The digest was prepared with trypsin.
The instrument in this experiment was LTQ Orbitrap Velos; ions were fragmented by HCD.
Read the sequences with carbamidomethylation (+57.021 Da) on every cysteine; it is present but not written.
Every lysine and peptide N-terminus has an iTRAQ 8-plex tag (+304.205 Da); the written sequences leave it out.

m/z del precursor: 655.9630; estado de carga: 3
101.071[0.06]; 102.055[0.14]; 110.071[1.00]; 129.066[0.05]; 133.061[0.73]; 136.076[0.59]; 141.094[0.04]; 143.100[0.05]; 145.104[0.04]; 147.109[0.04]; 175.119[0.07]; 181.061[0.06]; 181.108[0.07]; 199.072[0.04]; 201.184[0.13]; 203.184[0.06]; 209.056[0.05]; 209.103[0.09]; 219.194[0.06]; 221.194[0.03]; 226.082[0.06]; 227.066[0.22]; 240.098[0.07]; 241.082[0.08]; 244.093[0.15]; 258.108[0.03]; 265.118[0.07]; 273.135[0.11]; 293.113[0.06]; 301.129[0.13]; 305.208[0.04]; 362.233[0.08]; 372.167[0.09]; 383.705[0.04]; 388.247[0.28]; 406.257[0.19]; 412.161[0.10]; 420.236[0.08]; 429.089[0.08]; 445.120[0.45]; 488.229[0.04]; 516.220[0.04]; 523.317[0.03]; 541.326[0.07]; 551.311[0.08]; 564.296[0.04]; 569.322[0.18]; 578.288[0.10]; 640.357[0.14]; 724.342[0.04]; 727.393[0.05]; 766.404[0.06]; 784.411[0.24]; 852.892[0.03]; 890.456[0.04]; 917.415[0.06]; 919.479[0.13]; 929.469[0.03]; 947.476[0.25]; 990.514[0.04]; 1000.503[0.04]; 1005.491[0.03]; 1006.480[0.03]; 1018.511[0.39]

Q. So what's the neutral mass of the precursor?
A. Take the m/z, subtract 1.00728, multiply what remains by 3, and you get 1964.867 Da.

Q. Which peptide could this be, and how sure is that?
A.
* TYASGYAHYEEQEN | secure

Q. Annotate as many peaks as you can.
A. {"101.071": "imm. Q", "102.055": "imm. E", "110.071": "imm. H", "133.061": "y1", "136.076": "imm. Y", "181.108": "int AH-CO", "209.103": "int AH", "240.098": "int EQ-H2O", "244.093": "y2-H2O", "258.108": "int EQ", "265.118": "int YE-CO", "273.135": "int HY-CO", "293.113": "int YE", "301.129": "int HY", "305.208": "cleaved tag", "372.167": "int YAH", "406.257": "b1", "541.326": "a2", "551.311": "b2-H2O", "569.322": "b2", "578.288": "b8++", "640.357": "b3", "724.342": "b10++", "727.393": "b4", "766.404": "b5-H2O", "784.411": "b5", "852.892": "b12++", "917.415": "b13++", "919.479": "a6", "929.469": "b6-H2O", "947.476": "b6", "990.514": "a7", "1000.503": "b7-H2O", "1018.511": "b7"}

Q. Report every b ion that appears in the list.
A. b1, b2, b3, b4, b5, b6, b7, b8, b10, b12 and b13.